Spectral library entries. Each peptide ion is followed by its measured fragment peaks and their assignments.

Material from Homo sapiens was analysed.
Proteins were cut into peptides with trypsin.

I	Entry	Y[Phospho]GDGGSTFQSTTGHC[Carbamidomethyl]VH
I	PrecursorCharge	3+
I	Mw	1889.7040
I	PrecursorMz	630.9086
#Peak m/z	I(rel)	assignment
216.040	161	a1
301.056	218	b2
355.652	67	y6++
356.121	53
370.082	208
406.679	41
415.171	53	y3
416.084	167	b3
449.694	39	y8++
450.196	45
473.106	162	b4
486.547	39
486.879	46
504.722	41	y9-H2O++
505.214	92	y9-NH3++
512.119	106	b5-H2O
513.724	151	y9++
514.224	163	y9++ isotope
530.128	142	b5
536.119	40
544.229	38
552.234	114	y4
553.149	43
555.243	44
587.257	283	y10++
599.148	77	b6-H2O
609.256	185	y5
612.899	77
617.160	48	b6
618.906	118
619.235	168
624.904	629	precursor-H2O+++
629.275	54	y11-NH3++
637.785	463	y11++
638.154	40
672.292	74	y12-H2O++
681.298	338	y12++
682.194	38
700.193	45	b7-H2O
700.796	44	y13-H2O++
701.301	56	y13-NH3++
709.810	642	y13++
729.311	47	y14-H2O++
729.805	71	y14-NH3++
729.824	38
730.307	106	y14-NH3++ isotope
738.322	999	y14++
778.323	131
786.827	171	y15-H2O++
795.836	636	y15++
806.332	61
811.353	220	y7
815.342	166	y16-H2O++
815.842	212	y16-H2O++ isotope
824.348	442	y16++
824.846	594	y16++ isotope
825.362	88
829.338	90
847.263	47	b8-H2O
882.301	52
898.383	280	y8
1009.404	48
1026.441	114	y9
1028.434	70
Match confidence: very high, 99%

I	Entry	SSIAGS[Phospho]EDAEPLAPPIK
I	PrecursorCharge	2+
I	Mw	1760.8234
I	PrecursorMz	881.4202
#Peak m/z	I(rel)	assignment
288.158	110	b3
359.188	72	b4
360.186	101
416.212	68	b5
454.301	638	y4
454.314	153
454.325	100
456.331	88
519.203	96
567.103	89
590.367	100
612.153	118
614.281	192	b7-H3PO4
614.295	94
626.290	61
702.334	100	y13++
711.290	73
725.336	65
729.546	70
732.295	72
735.477	894	y7
737.520	79
737.845	228	y14++
738.859	99
751.791	99
761.318	68
786.745	108
794.387	91	y15++
799.901	78
800.334	97	b9-H3PO4
815.849	112
823.419	101
827.285	139	b8
832.427	999	precursor-H3PO4++
833.484	116
834.388	62
847.493	82	y8-NH3
864.510	111	y8
864.544	75
898.450	70
929.389	368	b10-H3PO4
935.548	107	y9
951.360	69
966.464	63
1027.367	250	b10
1029.358	66
1050.570	70
1050.595	63	y10
1134.486	60
1191.495	90
1191.819	83
1192.160	103
1210.555	134	b13-H3PO4
1211.574	62
1237.495	73	b12
1281.646	59
1290.526	101	b13-H2O
1292.562	63
1308.528	90	b13
1309.653	85
1310.529	98
1377.691	75
1405.657	64
1474.691	85	y14
Match confidence: very high, 99%

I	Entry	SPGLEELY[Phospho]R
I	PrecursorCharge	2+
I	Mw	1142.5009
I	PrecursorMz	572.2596
#Peak m/z	I(rel)	assignment
228.129	66
238.064	19
292.163	77
337.185	136	b4-H2O
355.197	48	b4
357.114	50
358.158	49
418.146	43	y2
418.170	21
428.753	35
465.243	45
466.231	56	b5-H2O
469.199	43
476.773	35
484.236	126	b5
531.231	140	y3
531.272	55
540.740	184
549.747	274
549.780	55
550.785	80
551.450	22
555.795	50
563.242	58
563.256	55	precursor-H2O++
563.268	61
574.849	35
584.992	55
614.290	42
642.266	125	y4-H2O
660.273	94	y4
660.283	44
660.342	40
771.305	27	y5-H2O
772.309	41
772.355	20
772.372	58
779.327	33
786.335	40
789.321	743	y5
789.350	40
790.352	48
790.835	37
871.360	42
888.389	999
888.413	67
888.443	50
890.377	32
924.378	34
945.404	44
971.418	243
972.819	47
975.931	20
982.407	21
989.227	45
989.432	724
989.472	20
989.491	33
990.416	40
990.460	62
999.411	93
999.429	141
1001.465	69
1011.975	21
Match confidence: very high, 98%